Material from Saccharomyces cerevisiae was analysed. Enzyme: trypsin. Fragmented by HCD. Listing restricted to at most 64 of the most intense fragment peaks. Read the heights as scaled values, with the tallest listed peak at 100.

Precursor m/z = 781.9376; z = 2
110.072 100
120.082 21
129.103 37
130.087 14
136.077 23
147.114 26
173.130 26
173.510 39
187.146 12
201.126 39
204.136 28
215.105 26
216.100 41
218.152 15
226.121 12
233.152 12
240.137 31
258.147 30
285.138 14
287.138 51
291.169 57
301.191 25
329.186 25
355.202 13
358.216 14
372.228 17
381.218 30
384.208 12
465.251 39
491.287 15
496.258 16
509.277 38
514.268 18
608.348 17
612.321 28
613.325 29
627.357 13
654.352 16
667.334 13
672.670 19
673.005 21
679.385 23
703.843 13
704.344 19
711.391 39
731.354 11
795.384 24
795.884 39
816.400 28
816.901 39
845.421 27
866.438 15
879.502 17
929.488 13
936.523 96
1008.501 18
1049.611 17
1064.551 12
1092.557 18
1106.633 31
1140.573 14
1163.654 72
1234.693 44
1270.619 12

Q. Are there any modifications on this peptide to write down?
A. Modifications to report: none.

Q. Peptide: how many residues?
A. 17 residues in total.

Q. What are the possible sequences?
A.
1) ISGAAGGLGSLAVQYAK | 99%

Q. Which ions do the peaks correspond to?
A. 129.103 is y(1)-H2O+, 130.087 is y(1)-NH3+, 136.077 is Y immonium, 147.114 is y(1)+, 173.130 is a(2)+, 201.126 is b(2)+, 216.100 is int. SGA, 218.152 is y(2)+, 240.137 is b(3)-H2O+, 258.147 is b(3)+, 287.138 is int. SGAA, 301.191 is a(4)+, 329.186 is b(4)+, 381.218 is y(3)+, 496.258 is b(7)-H2O+, 509.277 is y(4)+, 514.268 is b(7)+, 608.348 is y(5)+, 627.357 is b(8)+, 679.385 is y(6)+, 879.502 is y(8)+, 936.523 is y(9)+, 1049.611 is y(10)+, 1106.633 is y(11)+, 1163.654 is y(12)+, 1234.693 is y(13)+

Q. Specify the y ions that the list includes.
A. y1, y2, y3, y4, y5, y6, y8, y9, y10, y11, y12 and y13.

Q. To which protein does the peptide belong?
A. Alcohol dehydrogenase 2 (ADH2, P00331), residues 176 to 192; number of other genes with the same peptide: 1.

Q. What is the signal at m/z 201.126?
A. The ion at m/z 201.126 is b(2)+, corresponding to the first 2 residues (IS), charge 1+.

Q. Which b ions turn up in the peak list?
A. b2, b3, b4, b7 and b8.